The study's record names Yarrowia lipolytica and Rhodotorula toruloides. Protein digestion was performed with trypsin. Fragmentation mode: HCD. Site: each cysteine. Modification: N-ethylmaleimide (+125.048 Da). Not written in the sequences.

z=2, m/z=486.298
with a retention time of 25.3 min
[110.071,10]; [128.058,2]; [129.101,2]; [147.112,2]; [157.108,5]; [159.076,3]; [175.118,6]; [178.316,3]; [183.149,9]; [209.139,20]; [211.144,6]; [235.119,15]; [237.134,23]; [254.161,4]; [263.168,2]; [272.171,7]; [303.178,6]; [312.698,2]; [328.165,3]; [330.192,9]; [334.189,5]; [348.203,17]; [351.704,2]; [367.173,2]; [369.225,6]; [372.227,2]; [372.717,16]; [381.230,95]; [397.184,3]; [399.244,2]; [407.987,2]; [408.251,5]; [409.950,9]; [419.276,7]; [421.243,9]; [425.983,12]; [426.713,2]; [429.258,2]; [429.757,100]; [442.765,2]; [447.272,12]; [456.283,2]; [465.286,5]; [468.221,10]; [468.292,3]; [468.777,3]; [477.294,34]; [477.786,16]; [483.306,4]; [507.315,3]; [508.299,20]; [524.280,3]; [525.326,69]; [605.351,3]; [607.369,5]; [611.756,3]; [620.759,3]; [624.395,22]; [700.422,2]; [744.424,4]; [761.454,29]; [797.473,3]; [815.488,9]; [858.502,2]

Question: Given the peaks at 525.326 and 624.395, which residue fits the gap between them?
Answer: Measured gap 99.069 versus residue mass 99.068: a match to valine (V).

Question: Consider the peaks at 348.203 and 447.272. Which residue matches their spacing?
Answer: The spacing of 99.069 matches valine (V), whose residue mass is 99.068.

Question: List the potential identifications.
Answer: LPHVPRPR
Confidence in the match: confident
Alternative assignments: nothing close

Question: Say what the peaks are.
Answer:
Imm-H	110.071
y(1)-18	157.108
y(1)	175.118
a(2)	183.149
internal HV-28	209.139
b(2)	211.144
internal PH	235.119
internal HV	237.134
y(2)-18	254.161
y(4)^2	263.168
y(2)	272.171
y(5)^2	312.698
b(3)-18	330.192
internal PHV	334.189
b(3)	348.203
y(6)-17^2	372.717
y(6)^2	381.230
b(7)^2	399.244
a(4)	419.276
y(7)-17^2	421.243
b(4)-18	429.258
y(7)^2	429.757
b(4)	447.272
precursor-18^2	477.294
precursor-17^2	477.786
y(4)-18	507.315
y(4)-17	508.299
y(4)	525.326
y(5)-17	607.369
y(5)	624.395
b(6)	700.422
y(6)-17	744.424
y(6)	761.454
b(7)	797.473
y(7)	858.502

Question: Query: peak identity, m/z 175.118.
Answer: The peak at m/z 175.118 is y(1): the last residue (R), charge 1+.

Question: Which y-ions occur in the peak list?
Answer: y1, y2, y4, y5, y6 and y7.